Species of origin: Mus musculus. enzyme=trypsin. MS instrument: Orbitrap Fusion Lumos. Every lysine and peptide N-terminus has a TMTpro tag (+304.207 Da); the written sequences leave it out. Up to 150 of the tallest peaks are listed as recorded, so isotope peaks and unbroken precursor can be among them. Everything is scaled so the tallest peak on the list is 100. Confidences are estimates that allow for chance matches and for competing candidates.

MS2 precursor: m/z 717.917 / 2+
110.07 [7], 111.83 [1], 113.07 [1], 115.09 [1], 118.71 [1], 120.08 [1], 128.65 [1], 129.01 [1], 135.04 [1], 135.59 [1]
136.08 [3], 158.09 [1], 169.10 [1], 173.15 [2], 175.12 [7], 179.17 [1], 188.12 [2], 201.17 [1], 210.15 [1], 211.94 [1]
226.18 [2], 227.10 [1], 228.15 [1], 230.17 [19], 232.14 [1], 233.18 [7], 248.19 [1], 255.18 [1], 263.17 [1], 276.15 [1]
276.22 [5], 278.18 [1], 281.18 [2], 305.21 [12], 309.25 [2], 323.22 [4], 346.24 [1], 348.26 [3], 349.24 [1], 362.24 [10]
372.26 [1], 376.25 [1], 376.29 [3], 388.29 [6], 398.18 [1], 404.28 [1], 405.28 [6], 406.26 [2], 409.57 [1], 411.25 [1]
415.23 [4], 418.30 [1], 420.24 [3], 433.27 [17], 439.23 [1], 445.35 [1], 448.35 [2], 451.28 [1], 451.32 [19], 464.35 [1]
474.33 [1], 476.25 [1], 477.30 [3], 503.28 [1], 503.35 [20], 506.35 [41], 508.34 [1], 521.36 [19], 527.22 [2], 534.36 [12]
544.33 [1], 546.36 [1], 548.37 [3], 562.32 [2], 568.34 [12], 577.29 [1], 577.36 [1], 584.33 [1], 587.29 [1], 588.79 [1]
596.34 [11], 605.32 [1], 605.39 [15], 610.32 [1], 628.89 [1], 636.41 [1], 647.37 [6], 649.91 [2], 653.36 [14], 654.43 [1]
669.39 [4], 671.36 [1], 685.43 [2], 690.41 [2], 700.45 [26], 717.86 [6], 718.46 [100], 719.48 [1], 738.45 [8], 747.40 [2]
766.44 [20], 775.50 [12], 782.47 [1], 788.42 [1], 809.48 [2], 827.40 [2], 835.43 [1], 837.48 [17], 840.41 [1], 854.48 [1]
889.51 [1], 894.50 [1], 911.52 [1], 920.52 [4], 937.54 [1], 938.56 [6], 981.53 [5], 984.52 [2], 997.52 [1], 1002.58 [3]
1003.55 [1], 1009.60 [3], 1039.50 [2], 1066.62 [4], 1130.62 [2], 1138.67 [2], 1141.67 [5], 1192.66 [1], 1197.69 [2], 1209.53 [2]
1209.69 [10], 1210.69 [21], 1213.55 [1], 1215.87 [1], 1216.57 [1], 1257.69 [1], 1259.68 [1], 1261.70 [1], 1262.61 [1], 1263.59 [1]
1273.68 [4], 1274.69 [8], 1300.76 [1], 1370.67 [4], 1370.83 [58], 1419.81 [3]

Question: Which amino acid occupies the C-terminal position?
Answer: Lysine, symbol K.

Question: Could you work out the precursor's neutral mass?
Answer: 1433.819 Da. Working: subtract the proton mass 1.00728 from the m/z, then multiply by 2.

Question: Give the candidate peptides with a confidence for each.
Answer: GAYGLAM[Oxidation]K
Match confidence: 0.99

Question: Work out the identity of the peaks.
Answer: b5 = 766.44, y1 = 451.32, b2 = 433.27, b6 = 837.48, y3-CH4SO = 605.39, b4 = 653.36, intact tag = 305.21, y2-CH4SO = 534.36, y5-CH4SO = 775.50, a3 = 568.34, b3 = 596.34, b1 = 362.24, a5 = 738.45, a2 = 405.28, y6-CH4SO = 938.56, y3 = 669.39, b7-CH4SO = 920.52, y7-CH4SO = 1009.60, Y immonium = 136.08, b7 = 984.52, a6 = 809.48